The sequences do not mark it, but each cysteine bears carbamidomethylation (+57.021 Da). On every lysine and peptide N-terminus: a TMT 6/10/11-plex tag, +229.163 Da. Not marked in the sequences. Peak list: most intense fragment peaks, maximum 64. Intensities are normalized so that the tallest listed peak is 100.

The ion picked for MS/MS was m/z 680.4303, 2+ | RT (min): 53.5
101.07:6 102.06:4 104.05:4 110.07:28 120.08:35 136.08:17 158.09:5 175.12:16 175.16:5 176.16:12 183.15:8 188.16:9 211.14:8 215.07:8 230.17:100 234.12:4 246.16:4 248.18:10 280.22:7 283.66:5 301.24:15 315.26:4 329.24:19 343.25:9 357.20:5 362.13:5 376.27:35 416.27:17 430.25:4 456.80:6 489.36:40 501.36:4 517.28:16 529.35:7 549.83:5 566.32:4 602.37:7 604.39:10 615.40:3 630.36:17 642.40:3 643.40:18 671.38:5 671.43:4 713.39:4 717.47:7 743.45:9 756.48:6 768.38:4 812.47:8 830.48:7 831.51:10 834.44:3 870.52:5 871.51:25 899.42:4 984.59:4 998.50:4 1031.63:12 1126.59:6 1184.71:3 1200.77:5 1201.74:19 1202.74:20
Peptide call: VSINIDLK
How sure: 0.90
Modified residues: only the fixed ones | Molecular formula: C56[13C]8H112N12[15N]2O17 | Intensity explained: 47% | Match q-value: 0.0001 | Source protein: Intermembrane lipid transfer protein VPS13C (VPS13C, Q709C8) | Protein positions: 1239-1246 | Precursor neutral mass: 1358.846 Da | Order taken from the database: none
Peak annotations:
230.17,intact tag
301.24,a1
329.24,b1
376.27,y1
416.27,b2
489.36,y2
501.36,a3
529.35,b3
604.39,y3
615.40,a4
643.40,b4
671.43,precursor-H2O^2+
717.47,y4
756.48,b5
831.51,y5
871.51,b6
984.59,b7
1031.63,y7

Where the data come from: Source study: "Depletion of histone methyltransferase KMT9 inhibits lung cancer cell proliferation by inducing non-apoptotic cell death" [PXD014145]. Species sampled: Homo sapiens. The study asks what the histone methyltransferase KMT9 does in lung cancer cells. A549 lung adenocarcinoma cells were transfected with control siRNA or siRNA against KMT9alpha (4 replicates each), and proteomes were compared by TMT multiplexing alongside RNA-Seq and functional assays. Experimental condition: strain: A549; material: cells; time: 3 days after transfection; medium: DMEM with 10% fetal calf serum; mixed conditions: siControl and siKMT9alpha knock-down, 4 replicates each. Peptides were generated by digestion with trypsin. Instrument used: Q Exactive. Fragmentation used: HCD.